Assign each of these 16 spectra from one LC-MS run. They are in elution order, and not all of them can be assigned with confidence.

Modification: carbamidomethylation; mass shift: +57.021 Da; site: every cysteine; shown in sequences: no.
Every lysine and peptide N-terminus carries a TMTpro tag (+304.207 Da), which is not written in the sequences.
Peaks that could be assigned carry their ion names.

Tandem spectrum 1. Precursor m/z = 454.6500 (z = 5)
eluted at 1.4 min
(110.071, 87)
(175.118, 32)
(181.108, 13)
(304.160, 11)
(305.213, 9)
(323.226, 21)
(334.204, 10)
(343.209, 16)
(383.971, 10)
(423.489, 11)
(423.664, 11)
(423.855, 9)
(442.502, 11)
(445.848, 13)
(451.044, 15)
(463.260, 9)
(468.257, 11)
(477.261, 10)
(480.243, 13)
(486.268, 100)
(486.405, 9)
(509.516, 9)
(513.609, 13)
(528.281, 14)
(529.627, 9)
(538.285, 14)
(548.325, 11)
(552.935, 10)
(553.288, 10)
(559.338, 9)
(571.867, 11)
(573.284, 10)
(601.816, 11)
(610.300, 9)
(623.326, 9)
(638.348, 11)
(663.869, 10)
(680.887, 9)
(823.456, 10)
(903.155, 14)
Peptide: not identified

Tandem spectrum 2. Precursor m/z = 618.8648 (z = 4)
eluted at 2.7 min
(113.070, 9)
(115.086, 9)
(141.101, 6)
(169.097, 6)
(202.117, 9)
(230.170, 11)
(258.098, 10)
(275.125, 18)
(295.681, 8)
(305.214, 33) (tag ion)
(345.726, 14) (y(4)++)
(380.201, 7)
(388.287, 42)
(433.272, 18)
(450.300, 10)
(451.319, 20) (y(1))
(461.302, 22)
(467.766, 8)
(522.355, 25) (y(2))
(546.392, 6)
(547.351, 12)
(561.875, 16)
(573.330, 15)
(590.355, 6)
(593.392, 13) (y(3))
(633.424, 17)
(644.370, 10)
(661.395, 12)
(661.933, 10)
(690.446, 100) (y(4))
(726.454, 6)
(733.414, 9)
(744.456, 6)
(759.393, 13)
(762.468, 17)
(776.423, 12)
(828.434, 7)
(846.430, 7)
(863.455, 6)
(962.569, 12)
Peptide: LEQGKRVSEM[+15.9949]PAAK, 0.85

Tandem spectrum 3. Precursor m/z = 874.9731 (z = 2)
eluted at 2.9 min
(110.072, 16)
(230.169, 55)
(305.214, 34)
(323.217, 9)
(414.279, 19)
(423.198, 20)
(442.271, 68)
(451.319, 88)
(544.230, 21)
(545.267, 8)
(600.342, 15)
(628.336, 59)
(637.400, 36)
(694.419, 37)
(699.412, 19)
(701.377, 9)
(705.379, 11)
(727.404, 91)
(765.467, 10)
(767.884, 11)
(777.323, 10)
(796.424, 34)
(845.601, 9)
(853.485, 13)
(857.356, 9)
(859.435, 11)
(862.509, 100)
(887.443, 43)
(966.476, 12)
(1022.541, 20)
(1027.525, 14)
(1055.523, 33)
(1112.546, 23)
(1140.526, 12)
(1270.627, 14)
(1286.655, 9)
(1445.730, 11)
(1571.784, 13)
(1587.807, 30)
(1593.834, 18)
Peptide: unassigned

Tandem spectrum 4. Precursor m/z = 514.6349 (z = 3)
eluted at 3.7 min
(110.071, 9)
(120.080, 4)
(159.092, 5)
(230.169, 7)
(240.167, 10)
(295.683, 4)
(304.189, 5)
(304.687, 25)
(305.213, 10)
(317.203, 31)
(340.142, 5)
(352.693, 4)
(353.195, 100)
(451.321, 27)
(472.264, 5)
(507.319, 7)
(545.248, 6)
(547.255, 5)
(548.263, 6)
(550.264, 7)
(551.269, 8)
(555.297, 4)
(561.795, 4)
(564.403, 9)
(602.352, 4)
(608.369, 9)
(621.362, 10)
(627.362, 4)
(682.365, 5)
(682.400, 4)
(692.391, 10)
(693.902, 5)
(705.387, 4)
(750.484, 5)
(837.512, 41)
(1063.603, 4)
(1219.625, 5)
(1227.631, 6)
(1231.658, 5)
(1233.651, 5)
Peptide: no reliable match

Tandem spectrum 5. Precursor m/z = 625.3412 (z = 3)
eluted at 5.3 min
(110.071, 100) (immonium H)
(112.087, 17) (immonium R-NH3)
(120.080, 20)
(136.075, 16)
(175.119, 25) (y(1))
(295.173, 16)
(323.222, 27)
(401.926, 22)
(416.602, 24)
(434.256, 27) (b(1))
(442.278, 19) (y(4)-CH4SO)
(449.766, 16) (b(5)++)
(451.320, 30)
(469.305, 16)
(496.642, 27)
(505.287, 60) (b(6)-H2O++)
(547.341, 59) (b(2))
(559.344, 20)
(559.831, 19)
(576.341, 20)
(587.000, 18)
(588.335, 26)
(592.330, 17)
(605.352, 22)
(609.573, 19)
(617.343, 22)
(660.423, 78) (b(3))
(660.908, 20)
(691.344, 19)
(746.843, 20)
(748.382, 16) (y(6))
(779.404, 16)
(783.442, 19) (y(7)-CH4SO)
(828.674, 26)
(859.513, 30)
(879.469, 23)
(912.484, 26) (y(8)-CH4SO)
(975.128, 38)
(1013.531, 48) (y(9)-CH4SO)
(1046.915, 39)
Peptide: ELLHTEVQNLM[+15.9949]AR, 0.50

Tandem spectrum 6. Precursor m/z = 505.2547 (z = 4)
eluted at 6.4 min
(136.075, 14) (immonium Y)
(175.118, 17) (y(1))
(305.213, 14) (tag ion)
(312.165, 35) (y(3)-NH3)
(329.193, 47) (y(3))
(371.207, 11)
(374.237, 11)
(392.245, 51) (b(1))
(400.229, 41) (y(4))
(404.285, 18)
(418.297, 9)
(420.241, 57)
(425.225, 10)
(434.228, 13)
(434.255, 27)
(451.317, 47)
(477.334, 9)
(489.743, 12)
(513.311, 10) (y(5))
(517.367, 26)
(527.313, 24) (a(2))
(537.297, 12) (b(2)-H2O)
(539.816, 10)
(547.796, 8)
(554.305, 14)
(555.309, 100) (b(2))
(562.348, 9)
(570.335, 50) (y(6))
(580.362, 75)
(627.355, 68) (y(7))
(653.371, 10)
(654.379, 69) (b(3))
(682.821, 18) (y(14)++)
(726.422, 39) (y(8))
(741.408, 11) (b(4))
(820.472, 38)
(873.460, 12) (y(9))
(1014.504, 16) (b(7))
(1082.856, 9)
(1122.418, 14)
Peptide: SYVSSGEMM[+15.9949]VGGLAPGR, 0.80; or SYVSSGEM[+15.9949]MVGGLAPGR, 0.20
Too few site-determining ions to place the modification firmly.

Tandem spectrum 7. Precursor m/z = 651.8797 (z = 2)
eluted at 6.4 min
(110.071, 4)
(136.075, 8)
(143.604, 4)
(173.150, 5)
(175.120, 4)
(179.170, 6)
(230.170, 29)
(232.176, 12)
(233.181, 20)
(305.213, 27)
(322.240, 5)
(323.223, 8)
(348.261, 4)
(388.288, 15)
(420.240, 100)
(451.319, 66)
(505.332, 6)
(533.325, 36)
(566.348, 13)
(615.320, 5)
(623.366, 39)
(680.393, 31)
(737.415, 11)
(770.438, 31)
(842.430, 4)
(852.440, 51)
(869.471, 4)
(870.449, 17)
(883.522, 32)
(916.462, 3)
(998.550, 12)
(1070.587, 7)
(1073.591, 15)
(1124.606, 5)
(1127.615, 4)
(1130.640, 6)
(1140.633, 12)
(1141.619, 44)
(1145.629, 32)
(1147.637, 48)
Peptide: unknown

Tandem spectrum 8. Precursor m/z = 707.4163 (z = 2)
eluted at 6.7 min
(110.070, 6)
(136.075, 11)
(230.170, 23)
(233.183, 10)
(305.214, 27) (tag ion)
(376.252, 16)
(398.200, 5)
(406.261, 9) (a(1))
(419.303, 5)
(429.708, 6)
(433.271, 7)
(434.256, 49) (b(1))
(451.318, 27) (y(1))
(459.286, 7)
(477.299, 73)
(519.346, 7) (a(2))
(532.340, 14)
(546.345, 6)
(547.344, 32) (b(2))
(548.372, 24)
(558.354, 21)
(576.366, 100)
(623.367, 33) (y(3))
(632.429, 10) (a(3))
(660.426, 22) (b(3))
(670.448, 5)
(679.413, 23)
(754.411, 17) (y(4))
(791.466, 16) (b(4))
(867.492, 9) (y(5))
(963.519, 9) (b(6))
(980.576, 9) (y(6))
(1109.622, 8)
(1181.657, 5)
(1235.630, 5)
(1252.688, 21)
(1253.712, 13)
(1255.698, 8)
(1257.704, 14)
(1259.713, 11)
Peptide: ELLMGDK, 0.65

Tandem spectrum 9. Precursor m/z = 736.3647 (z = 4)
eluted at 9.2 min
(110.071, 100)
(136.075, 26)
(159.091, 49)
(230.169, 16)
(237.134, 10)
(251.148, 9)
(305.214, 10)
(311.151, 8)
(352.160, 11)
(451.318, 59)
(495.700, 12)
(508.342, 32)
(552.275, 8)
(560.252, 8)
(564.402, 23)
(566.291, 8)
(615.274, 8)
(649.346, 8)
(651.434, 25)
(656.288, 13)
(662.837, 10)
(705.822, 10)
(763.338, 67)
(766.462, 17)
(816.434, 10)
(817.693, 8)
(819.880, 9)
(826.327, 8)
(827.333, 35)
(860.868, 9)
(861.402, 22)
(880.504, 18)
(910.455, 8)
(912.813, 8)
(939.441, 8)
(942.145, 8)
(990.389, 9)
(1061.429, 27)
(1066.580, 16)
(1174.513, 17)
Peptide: no confident match

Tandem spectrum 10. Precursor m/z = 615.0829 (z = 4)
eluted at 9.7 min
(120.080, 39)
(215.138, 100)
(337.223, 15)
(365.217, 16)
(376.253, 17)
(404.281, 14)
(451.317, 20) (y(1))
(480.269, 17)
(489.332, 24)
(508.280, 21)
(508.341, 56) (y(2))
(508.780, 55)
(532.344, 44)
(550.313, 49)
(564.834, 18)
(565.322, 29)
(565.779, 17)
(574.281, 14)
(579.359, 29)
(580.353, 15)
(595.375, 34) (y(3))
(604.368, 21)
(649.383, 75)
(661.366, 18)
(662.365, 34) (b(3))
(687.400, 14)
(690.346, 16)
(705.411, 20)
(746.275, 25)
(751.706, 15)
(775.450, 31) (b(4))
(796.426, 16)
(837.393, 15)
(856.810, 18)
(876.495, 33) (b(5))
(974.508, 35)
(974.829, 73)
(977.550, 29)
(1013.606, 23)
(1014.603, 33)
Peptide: DLELTPNSGTLCGSLSGK, 0.90

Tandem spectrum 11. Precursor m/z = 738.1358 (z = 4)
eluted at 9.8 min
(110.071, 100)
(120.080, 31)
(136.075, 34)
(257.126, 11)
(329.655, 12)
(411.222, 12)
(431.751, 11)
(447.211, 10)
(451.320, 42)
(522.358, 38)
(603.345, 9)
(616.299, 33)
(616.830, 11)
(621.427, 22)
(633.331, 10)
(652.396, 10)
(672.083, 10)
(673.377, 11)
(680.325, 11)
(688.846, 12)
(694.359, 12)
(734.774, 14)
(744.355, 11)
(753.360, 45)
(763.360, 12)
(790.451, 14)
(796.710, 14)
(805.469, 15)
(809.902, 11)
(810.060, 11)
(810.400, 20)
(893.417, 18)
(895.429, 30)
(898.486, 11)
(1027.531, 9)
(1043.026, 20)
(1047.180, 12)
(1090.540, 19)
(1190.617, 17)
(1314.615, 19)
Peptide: no confident match

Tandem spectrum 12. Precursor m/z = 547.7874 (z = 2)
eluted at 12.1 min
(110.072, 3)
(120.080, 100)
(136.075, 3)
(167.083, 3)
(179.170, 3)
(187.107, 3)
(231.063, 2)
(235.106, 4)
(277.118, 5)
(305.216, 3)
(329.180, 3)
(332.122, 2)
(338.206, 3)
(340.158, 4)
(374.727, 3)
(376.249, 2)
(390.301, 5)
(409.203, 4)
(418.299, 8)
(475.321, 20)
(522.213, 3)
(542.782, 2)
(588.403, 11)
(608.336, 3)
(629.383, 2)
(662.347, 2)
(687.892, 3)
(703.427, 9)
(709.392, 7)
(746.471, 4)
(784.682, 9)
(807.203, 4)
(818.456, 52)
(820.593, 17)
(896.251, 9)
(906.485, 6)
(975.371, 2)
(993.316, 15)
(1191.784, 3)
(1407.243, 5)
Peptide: unknown

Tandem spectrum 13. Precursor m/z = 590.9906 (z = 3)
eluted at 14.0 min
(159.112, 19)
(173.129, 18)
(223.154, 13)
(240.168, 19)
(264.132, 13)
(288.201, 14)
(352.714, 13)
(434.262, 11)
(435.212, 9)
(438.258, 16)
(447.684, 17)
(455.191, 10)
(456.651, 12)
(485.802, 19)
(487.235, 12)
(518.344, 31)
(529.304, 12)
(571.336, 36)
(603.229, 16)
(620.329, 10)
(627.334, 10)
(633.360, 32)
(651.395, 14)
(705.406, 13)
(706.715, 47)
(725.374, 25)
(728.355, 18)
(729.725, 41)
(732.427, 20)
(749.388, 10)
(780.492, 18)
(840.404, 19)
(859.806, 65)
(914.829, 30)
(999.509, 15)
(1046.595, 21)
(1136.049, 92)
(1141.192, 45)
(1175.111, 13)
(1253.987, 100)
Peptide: unidentified

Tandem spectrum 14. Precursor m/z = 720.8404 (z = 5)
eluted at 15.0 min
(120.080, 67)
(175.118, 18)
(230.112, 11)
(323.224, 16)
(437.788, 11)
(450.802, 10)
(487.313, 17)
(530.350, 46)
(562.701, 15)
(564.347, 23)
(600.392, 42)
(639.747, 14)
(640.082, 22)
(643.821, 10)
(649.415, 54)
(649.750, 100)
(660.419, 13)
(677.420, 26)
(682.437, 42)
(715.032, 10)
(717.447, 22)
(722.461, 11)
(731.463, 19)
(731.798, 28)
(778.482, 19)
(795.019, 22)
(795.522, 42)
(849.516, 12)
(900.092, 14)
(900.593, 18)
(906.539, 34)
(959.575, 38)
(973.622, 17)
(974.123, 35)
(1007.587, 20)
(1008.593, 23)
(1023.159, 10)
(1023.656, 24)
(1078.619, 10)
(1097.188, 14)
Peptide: unidentified

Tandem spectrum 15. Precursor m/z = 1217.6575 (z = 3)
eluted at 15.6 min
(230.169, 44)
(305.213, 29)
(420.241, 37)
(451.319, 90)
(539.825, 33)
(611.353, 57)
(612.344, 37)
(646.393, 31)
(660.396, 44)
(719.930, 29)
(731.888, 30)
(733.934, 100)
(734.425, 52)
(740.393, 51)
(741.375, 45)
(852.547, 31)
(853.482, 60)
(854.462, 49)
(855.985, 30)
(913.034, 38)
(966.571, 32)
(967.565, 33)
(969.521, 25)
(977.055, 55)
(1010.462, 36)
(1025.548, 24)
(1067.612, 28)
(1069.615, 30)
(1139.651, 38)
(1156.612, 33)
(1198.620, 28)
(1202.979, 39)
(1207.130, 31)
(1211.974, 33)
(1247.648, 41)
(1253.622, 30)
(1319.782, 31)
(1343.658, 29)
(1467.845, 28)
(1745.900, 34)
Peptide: unassigned

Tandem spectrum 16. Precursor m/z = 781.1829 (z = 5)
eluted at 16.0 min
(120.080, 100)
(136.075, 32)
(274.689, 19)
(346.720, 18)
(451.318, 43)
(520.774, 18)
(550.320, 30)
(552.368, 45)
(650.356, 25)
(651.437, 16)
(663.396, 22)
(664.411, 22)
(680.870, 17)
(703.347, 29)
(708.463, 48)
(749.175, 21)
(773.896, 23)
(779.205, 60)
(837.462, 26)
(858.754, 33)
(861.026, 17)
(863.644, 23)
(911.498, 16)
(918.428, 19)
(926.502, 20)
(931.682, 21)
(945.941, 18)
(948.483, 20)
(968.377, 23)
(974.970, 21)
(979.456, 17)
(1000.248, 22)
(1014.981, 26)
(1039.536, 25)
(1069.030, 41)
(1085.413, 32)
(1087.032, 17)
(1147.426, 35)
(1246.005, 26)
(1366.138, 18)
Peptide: no reliable match

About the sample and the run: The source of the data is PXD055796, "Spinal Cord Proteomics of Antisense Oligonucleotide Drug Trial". Source species: Homo sapiens. Conditions of this sample: run type: fraction series; material: spinal cord tissue; extract: high-pH reversed-phase peptide fraction; fraction: 86. Proteins were subjected to digestion with trypsin. Instrument = Orbitrap Astral; fragmentation = HCD.